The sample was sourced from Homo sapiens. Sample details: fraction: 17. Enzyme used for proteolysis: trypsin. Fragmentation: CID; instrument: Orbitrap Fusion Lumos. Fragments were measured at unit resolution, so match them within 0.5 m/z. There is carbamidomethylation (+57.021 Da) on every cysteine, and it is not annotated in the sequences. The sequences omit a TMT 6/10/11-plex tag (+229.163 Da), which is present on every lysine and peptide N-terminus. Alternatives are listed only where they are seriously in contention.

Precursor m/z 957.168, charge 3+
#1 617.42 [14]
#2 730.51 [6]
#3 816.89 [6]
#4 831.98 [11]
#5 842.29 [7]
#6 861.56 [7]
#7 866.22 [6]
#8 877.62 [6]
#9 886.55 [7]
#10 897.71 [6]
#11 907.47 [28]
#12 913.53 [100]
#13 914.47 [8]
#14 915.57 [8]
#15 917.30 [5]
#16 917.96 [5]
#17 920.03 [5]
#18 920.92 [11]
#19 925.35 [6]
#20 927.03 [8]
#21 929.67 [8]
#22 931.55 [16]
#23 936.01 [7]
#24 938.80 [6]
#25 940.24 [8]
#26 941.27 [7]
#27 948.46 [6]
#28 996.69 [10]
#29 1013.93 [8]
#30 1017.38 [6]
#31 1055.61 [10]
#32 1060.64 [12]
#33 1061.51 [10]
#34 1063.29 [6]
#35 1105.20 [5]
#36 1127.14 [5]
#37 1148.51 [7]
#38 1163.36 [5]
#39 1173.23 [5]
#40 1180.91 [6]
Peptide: QGEYGLASICNGGGGASAM(+15.99)LIQKL (90%)
Modified residues: oxidation on M19
Theoretical neutral mass: 2868.4879 Da
Matched intensity: 45%
Cleavages seen: 8 of 23
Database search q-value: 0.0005
Species: Homo sapiens
Measured neutral mass: 2868.482 Da
Order not shown by the fragments: Q1-L6, I9-A18, Q22-K23
Assignments:
617.42: y3
730.51: y4
917.96: y16 2+
996.69: y18 2+
948.46: b7
940.24: b18 2+
1013.93: b19 2+
1127.14: b21 2+
913.53: b23 3+
1017.38: b8-H2O
931.55: b18-H2O 2+ or b7-NH3